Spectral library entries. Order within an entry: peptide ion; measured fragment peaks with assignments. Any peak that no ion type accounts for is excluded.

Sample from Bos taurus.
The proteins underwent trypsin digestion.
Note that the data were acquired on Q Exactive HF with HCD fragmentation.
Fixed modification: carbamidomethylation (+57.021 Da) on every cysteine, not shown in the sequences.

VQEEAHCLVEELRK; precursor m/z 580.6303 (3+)
110.072	705	immonium H
129.103	908	y_1-18
130.087	159	y_1-17
147.113	421	y_1
211.108	376	b_2-17
228.135	588	b_2
369.136	141	int AHC
416.300	319	y_3
523.784	200	y_8^2+
545.346	257	y_4
592.314	404	y_9^2+
627.832	287	y_10^2+
674.384	856	y_5
683.832	207	y_11-17^2+
692.353	225	y_11^2+
747.870	448	y_12-18^2+
748.366	598	y_12-17^2+
756.877	914	y_12^2+
773.452	678	y_6
811.901	252	y_13-18^2+
812.395	999	y_13-17^2+
820.907	260	y_13^2+
886.534	577	y_7
1046.568	929	y_8
1183.634	207	y_9
Certainty: 99%

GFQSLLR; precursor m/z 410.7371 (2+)
120.081	759	immonium F
158.092	140	y_1-17
175.119	999	y_1
177.102	809	a_2
205.100	80	b_2
271.179	59	y_2-17
288.204	139	y_2
299.687	100	y_5-18^2+
488.320	536	y_4
598.371	64	y_5-18
599.352	262	y_5-17
616.378	405	y_5
Certainty: 95%

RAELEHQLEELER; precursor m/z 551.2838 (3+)
110.072	969	immonium H
175.119	449	y_1
215.139	139	int EL-28
243.134	205	int EL
259.093	104	int EE
266.126	82	int HQ
354.164	66	int ELE-18
357.190	83	b_3
368.691	363	b_6^2+
372.178	74	int ELE
417.245	153	y_3
432.720	511	b_7^2+
449.733	170	y_7-18^2+
470.277	110	b_4
489.258	106	b_8^2+
527.269	76	y_8^2+
545.287	71	p-18^3+
545.609	458	p-17^3+
546.284	344	y_4
553.780	90	b_9^2+
571.320	202	a_5
599.313	999	b_5
618.304	91	b_10^2+
657.314	93	y_5-18
675.327	560	y_5
708.380	150	a_6
736.371	519	b_6
788.413	962	y_6
898.466	97	y_7-18
899.450	238	y_7-17
916.473	582	y_7
Certainty: 99%